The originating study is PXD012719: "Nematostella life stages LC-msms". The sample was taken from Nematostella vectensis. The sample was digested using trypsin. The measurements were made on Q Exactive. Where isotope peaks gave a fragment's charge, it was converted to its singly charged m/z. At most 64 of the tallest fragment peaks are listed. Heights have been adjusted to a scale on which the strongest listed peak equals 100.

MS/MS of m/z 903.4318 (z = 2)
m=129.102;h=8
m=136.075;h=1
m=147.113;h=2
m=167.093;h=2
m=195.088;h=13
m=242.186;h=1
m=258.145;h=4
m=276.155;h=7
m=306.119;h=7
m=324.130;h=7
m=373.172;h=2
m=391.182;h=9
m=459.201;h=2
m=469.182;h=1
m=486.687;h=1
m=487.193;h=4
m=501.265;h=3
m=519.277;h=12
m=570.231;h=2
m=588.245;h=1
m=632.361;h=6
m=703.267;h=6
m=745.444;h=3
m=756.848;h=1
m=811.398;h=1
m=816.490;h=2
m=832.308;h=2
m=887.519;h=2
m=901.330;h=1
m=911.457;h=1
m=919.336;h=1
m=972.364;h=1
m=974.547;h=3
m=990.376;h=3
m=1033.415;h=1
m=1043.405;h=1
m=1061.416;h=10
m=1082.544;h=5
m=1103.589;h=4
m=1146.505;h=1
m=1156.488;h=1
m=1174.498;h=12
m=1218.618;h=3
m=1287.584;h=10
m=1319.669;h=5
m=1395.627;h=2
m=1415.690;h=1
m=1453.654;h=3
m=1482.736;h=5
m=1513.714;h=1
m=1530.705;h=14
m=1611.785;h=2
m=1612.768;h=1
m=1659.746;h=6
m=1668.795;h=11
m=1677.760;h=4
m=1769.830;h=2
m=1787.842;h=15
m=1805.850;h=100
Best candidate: HGEYTDESAALIKDEK (prob. 99%)
PTMs: none
Share of listed intensity explained: 89%
Backbone bonds with an ion: 15 of 15
Order not fixed by the main ion series: none
Marked peaks: 147.113: y(1)+; 276.155: y(2)+; 391.182: y(3)+; 519.277: y(4)+; 632.361: y(5)+; 745.444: y(6)+; 887.519: y(8)+; 974.547: y(9)+; 1103.589: y(10)+; 1218.618: y(11)+; 1319.669: y(12)+; 1482.736: y(13)+; 1611.785: y(14)+; 1668.795: y(15)+; 195.088: b(2)+; 324.130: b(3)+; 487.193: b(4)+; 588.245: b(5)+; 703.267: b(6)+; 832.308: b(7)+; 919.336: b(8)+; 990.376: b(9)+; 1061.416: b(10)+; 1174.498: b(11)+; 1287.584: b(12)+; 1415.690: b(13)+; 1530.705: b(14)+; 1659.746: b(15)+; 129.102: y(1)-H2O+; 258.145: y(2)-H2O+; 373.172: y(3)-H2O+; 501.265: y(4)-H2O+; 306.119: b(3)-H2O+; 469.182: b(4)-H2O+; 570.231: b(5)-H2O+; 901.330: b(8)-H2O+; 972.364: b(9)-H2O+; 486.687: b(9)-H2O++; 1043.405: b(10)-H2O+; 1156.488: b(11)-H2O+; 756.848: b(14)-H2O++; 167.093: a(2)+; 459.201: a(4)+; 1033.415: a(10)+; 1146.505: a(11)+; 1805.850: p+; 242.186: internal IK; 136.075: imm. Y